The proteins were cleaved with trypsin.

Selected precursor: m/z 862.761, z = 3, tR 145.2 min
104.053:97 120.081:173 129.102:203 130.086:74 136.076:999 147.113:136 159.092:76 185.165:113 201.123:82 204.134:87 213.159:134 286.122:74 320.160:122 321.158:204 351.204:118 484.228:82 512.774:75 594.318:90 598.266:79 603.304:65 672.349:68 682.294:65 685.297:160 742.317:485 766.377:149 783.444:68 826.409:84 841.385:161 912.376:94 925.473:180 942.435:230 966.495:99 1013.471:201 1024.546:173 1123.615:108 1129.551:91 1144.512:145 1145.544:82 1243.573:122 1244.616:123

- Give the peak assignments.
  147.113 (y1 +K) | 321.158 (y2 +C[Propionamide]) | 598.266 (y4 +NY) | 685.297 (y5 +S) | 742.317 (y6 +G) | 841.385 (y7 +V) | 942.435 (y8 +T) | 1013.471 (y9 +A) | 1144.512 (y10 +M) | 1243.573 (y11 +V) | 320.160 (b3 +GVY) | 130.086 (y1-NH3) | 129.102 (a2) | 185.165 (int LV-CO) | 201.123 (int TV) | 213.159 (int LV) | 104.053 (M immonium) | 136.076 (Y immonium) | 159.092 (W immonium)

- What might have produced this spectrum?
  GVYPGSPTSWLVVVMATVGSNYC[Propionamide]K - 0.90

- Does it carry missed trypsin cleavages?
  Count: 0.